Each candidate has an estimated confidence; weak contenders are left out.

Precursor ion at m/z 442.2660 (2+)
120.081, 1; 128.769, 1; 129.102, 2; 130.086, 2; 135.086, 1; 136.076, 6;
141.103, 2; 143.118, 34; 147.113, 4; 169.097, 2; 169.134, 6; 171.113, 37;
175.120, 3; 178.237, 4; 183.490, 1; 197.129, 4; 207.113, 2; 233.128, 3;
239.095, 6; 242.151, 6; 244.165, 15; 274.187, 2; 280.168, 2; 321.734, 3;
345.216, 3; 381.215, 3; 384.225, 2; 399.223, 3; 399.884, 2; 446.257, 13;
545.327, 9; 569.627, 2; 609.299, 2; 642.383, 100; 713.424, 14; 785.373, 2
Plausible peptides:
1) GLAPVTTPK | 99%
Modifications: none | Calculated mass: 882.5175 Da | Precursor mass error: -0.0 ppm | Share of listed intensity explained: 84% | Cleavages seen: 7 of 8 | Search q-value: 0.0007 | Precursor neutral mass: 882.517 Da | Order not shown by the fragments: G1-L2
Explained peaks: y1-H2O at 129.102; y1-NH3 at 130.086; int(AP-CO) at 141.103; a2 at 143.118; y1 at 147.113; int(AP) at 169.097; int(PV-CO) at 169.134; b2 at 171.113; int(PV) at 197.129; b3 at 242.151; y2 at 244.165; y3 at 345.216; int(PVTT) at 399.223; y4 at 446.257; y5 at 545.327; y6 at 642.383; y7 at 713.424

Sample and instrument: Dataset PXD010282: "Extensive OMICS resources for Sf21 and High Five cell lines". The study's record names Spodoptera frugiperda and Trichoplusia ni. Conditions of this sample: strain: High Five; material: cells; extract: tryptic peptides, high pH reversed-phase prefractionated; method: MaxQuant Andromeda peak list, HCD FTMS. Digest: trypsin. The software merged each recognised isotope cluster into one peak at charge 1.